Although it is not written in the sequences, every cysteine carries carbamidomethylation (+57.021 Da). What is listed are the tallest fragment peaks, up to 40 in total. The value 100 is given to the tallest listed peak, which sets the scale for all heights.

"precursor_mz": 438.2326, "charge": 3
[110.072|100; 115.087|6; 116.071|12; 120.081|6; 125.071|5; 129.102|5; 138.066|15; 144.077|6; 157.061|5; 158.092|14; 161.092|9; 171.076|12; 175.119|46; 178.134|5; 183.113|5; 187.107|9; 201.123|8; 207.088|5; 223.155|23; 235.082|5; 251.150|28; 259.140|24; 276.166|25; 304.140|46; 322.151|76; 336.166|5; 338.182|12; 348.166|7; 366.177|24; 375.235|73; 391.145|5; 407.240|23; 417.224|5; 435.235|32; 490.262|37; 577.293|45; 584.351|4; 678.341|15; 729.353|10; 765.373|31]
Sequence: PSHIISTSDVTR (0.99)
PTMs: none
Molecular formula: C55H93N17O20
Share of listed intensity explained: 82%
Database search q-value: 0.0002
Termini: one end was not made by the enzyme
Order not shown by the fragments: P1-H3
Fragment matches:
m/z 110.072: imm. H
m/z 158.092: y1-17
m/z 175.119: y1
m/z 183.113: internal-IS-18
m/z 201.123: internal-IS
m/z 223.155: internal-HI-28
m/z 251.150: internal-HI
m/z 259.140: y2-17
m/z 276.166: y2
m/z 304.140: b3-18
m/z 322.151: b3
m/z 338.182: internal-SHI
m/z 375.235: y3
m/z 391.145: internal-STSD
m/z 407.240: a4
m/z 417.224: b4-18
m/z 435.235: b4
m/z 490.262: y4
m/z 577.293: y5
m/z 678.341: y6
m/z 765.373: y7

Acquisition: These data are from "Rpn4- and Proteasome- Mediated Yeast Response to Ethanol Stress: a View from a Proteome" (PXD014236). The biological source of the sample is Saccharomyces cerevisiae. Baker's yeast strains (wild type, RPN4 deletion, and reduced-proteasome PRE1 promoter mutant) were exposed briefly to ethanol. The proteomes were compared to see how the ubiquitin-proteasome system and Rpn4 shape the ethanol stress response. Recorded for this sample: medium: YPD. Proteins were proteolysed with trypsin. The peptides were measured on Q Exactive HF.